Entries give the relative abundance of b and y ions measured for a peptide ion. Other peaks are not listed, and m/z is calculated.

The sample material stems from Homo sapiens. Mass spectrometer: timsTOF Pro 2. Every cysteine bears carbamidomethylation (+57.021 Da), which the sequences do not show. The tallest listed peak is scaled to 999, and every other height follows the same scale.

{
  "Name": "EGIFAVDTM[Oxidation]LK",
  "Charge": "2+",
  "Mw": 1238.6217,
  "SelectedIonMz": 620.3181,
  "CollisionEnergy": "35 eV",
  "data": [[508.28, 999, "y4+"], [623.31, 820, "y5+"], [722.38, 669, "y6+"], [793.41, 273, "y7+"], [940.48, 207, "y8+"], [1053.56, 594, "y9+"], [1093.52, 575, "b10+"]]
}

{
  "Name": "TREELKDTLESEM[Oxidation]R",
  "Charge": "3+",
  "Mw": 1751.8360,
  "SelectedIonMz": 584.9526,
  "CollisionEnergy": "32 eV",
  "data": [[258.16, 154, "b2+"], [379.21, 646, "b6++"], [436.73, 867, "b7++"], [451.20, 551, "y3+"], [487.25, 551, "b8++"], [516.24, 455, "b4+"], [538.23, 999, "y4+"], [543.79, 874, "b9++"], [562.77, 683, "y9++"], [608.31, 558, "b10++"], [629.33, 933, "b5+"], [667.27, 419, "y5+"], [716.35, 228, "b12++"], [757.42, 455, "b6+"], [780.36, 404, "y6+"], [789.87, 514, "b13++"], [872.45, 448, "b7+"], [881.40, 301, "y7+"], [973.49, 852, "b8+"], [996.43, 470, "y8+"], [1124.53, 235, "y9+"]]
}

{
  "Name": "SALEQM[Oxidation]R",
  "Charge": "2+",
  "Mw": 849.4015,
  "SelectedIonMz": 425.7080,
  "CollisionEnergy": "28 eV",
  "data": [[322.15, 315, "y2+"], [401.20, 650, "b4+"], [450.21, 855, "y3+"], [579.26, 527, "y4+"], [692.34, 999, "y5+"], [763.38, 226, "y6+"]]
}

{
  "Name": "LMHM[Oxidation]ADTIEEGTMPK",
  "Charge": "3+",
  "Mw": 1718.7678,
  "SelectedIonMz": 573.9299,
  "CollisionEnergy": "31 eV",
  "data": [[244.17, 350, "y2+"], [265.12, 242, "b4++"], [375.21, 556, "y3+"], [408.67, 242, "b7++"], [452.73, 193, "y8++"], [476.25, 157, "y4+"], [529.23, 189, "b4+"], [529.74, 342, "b9++"], [533.28, 262, "y5+"], [600.26, 411, "b5+"], [662.32, 495, "y6+"], [673.29, 214, "b12++"], [715.29, 395, "b6+"], [791.36, 999, "y7+"], [816.34, 427, "b7+"], [904.44, 270, "y8+"], [929.42, 439, "b8+"], [1005.49, 36, "y9+"], [1058.46, 210, "b9+"]]
}

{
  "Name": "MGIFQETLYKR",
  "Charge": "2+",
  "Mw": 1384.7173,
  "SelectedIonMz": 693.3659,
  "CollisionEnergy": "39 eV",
  "data": [[302.15, 668, "b3+"], [303.21, 999, "y2+"], [449.22, 398, "b4+"], [466.28, 493, "y3+"], [577.28, 290, "b5+"], [579.36, 621, "y4+"], [680.41, 776, "y5+"], [809.45, 891, "y6+"], [920.45, 277, "b8+"], [937.51, 682, "y7+"], [1083.52, 216, "b9+"], [1084.58, 506, "y8+"], [1254.68, 398, "y10+"]]
}